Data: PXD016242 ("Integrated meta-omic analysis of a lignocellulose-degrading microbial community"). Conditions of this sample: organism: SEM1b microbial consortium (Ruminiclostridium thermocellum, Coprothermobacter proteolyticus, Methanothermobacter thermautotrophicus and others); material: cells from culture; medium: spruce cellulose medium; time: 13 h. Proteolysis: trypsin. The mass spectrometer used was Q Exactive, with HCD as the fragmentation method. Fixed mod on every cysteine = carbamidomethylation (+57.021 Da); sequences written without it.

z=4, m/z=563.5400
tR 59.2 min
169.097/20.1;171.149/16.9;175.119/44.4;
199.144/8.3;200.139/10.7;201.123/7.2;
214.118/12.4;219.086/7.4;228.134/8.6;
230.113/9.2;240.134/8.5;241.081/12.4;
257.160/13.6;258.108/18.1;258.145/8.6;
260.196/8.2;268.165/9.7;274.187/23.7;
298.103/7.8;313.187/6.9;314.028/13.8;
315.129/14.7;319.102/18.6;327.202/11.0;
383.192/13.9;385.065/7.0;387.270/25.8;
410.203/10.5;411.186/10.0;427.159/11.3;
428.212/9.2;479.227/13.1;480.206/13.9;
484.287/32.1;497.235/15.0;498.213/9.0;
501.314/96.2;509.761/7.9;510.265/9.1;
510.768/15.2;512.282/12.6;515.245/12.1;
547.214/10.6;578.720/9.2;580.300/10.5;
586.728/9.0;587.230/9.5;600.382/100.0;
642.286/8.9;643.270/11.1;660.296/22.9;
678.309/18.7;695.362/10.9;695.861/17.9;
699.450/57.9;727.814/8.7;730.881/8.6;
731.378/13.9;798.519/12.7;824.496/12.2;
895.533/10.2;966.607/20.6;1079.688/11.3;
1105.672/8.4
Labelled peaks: 175.119 [y1] | 274.187 [y2] | 387.270 [y3] | 501.314 [y4] | 600.382 [y5] | 699.450 [y6] | 798.519 [y7] | 966.607 [y9] | 1079.688 [y10] | 695.362 [y13++] | 730.881 [y14++] | 258.108 [b2] | 315.129 [b3] | 428.212 [b4] | 515.245 [b5] | 678.309 [b6] | 257.160 [y2-NH3] | 484.287 [y4-NH3] | 241.081 [b2-NH3] | 298.103 [b3-NH3] | 410.203 [b4-H2O] | 411.186 [b4-NH3] | 497.235 [b5-H2O] | 660.296 [b6-H2O] | 230.113 [a2] | 169.097 [internal PA] | 171.149 [internal VV-CO] | 199.144 [internal VV] | 200.139 [internal NI-CO] | 201.123 [internal LS] | 214.118 [internal VN] | 228.134 [internal NI] | 240.134 [internal GLS-H2O] | 258.145 [internal GLS] | 268.165 [internal PAV] | 313.187 [internal VVN] | 327.202 [internal VNI] | 695.861 [y13++ 13C] | 731.378 [y14++ 13C]
Suggested sequence: QEGLSYLAGAELPAVVVNIVR, carrying an iron(III) ion in place of three protons (+52.911 Da) at an undetermined site
Assignment confidence: 90%
Not ruled out: none found
Measured neutral mass: 2250.131 Da